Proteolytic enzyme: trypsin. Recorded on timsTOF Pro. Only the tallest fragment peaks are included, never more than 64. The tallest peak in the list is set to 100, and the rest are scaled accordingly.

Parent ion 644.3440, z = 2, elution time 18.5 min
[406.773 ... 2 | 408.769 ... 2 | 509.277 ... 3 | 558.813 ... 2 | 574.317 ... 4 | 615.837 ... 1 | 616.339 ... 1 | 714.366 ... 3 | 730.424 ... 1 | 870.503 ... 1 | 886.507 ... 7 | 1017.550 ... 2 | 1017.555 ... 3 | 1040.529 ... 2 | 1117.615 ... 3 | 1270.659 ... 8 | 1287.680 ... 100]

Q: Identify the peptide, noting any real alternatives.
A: GNVMGVRPGTATK
Estimated probability: 99%

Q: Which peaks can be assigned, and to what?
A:
p: 1287.680
y9: 886.507
y6: 574.317
b7: 714.366
y10(2+): 509.277
y10: 1017.550
b11: 1040.529
y11(2+): 558.813
y12(2+)+i: 616.339
y7: 730.424
y12(2+): 615.837

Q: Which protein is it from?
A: Aminoacyl-histidine dipeptidase (CCNA_03127, A0A0H3CE08), residues 98 to 110.

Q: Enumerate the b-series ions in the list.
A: b7 and b11.

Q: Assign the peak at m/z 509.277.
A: The ion y10(2+) accounts for m/z 509.277: the last 10 residues (MGVRPGTATK), charge 2+.